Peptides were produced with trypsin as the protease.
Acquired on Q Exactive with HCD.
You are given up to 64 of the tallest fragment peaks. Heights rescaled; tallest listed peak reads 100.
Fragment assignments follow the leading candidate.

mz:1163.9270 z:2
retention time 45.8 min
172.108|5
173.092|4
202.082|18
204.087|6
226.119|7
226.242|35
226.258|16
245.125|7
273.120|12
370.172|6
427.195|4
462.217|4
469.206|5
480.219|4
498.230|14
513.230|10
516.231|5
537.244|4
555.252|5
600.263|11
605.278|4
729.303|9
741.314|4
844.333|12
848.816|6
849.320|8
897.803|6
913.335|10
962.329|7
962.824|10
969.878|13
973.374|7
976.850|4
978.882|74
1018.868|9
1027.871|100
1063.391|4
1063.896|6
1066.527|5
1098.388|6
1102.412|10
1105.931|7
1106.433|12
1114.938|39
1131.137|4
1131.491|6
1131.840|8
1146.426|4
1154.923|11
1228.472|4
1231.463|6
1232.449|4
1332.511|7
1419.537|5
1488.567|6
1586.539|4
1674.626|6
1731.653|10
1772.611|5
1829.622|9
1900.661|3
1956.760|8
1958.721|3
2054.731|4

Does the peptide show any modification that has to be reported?
Yes, list phosphorylation on S11.

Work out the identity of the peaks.
y4+	513.23
y5+ +S	600.26
y6+ +E	729.30
y7+ +D	844.33
y8+ +E	973.37
y9+ +E	1102.41
y10+ +E	1231.46
y11+ +T	1332.51
y12+ +S	1419.54
y13+ +S[+79.9663]	1586.54
y15+ +GE	1772.61
y16+ +G	1829.62
y17+ +A	1900.66
y19+ +PG	2054.73
y19++	1027.87
y20++ +A	1063.39
b3+ +SGG	202.08
b4+ +A	273.12
b5+ +P	370.17
b6+ +G	427.20
b7+ +A	498.23
b8+ +G	555.25
b10+ +GE	741.31
b22++	1098.39
y13-H3PO4+	1488.57
y15-H3PO4+	1674.63
y16-H3PO4+	1731.65
y19-H3PO4+	1956.76
y19-H3PO4++	978.88
y19-H2O++	1018.87
b7-H2O+	480.22
b8-H2O+	537.24
a4+	245.13
p-H3PO4++	1114.94
p-H2O++	1154.92
internal-GAP	226.12
internal-PGAGGE	469.21
y20++ 13C	1063.90

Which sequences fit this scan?
* SGGAPGAGGES[+79.9663]STEEEDESHDEL (confidence 95%)
* SGGAPGAGGESS[+79.9663]TEEEDESHDEL (confidence 5%)
The fragments leave the site open.

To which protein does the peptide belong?
Heat shock 70 kDa protein BIP2 (BIP2, Q39043), residues 646 to 668; number of other genes with the same peptide: 1.

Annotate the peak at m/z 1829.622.
The ion y16+ gives the peak at m/z 1829.622; it corresponds to the last 16 residues (GGESSTEEEDESHDEL), charge 1+.

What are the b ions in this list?
b3, b4, b5, b6, b7, b8, b10 and b22.